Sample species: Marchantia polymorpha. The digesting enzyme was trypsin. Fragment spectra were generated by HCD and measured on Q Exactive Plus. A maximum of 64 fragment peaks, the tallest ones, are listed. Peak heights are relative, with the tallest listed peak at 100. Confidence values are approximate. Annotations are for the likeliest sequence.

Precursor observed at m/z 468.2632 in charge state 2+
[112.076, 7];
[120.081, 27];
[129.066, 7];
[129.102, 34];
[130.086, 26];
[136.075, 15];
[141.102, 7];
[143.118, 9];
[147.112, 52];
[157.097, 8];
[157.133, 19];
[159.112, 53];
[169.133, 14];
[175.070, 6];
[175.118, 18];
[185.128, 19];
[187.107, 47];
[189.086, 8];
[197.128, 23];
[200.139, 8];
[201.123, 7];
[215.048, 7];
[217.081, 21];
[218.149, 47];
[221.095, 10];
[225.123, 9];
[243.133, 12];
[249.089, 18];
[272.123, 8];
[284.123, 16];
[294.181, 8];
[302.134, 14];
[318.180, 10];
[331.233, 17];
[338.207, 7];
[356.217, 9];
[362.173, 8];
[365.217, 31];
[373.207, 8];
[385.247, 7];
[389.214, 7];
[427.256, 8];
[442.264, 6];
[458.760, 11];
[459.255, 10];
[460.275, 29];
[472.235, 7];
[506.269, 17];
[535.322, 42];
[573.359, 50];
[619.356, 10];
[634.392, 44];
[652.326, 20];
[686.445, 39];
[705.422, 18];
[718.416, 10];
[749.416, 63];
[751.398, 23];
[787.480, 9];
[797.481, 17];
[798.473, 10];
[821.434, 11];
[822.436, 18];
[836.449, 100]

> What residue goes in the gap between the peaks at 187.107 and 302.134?
Gap of 115.027 observed, consistent with residue mass 115.027 for aspartate (D).

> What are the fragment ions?
147.112 y1; 218.149 y2; 365.217 y3; 535.322 y5; 634.392 y6; 749.416 y7; 836.449 y8; 187.107 b2; 302.134 b3; 129.102 y1-H2O; 130.086 y1-NH3; 200.139 y2-H2O; 201.123 y2-NH3; 284.123 b3-H2O; 159.112 a2; 459.255 precursor-H2O²⁺; 157.097 int. VG; 272.123 int. DVG; 318.180 int. GLF; 120.081 imm(F)

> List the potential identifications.
VSDVGLFAK, probability 0.99

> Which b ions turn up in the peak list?
b2 and b3.

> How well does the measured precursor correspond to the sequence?
Since the calculated m/z is 468.2635, the error works out to -0.6 ppm.

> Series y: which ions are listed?
y1, y2, y3, y5, y6, y7 and y8.

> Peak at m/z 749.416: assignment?
What appears at m/z 749.416 is y7, namely the last 7 residues (DVGLFAK), charge 1+.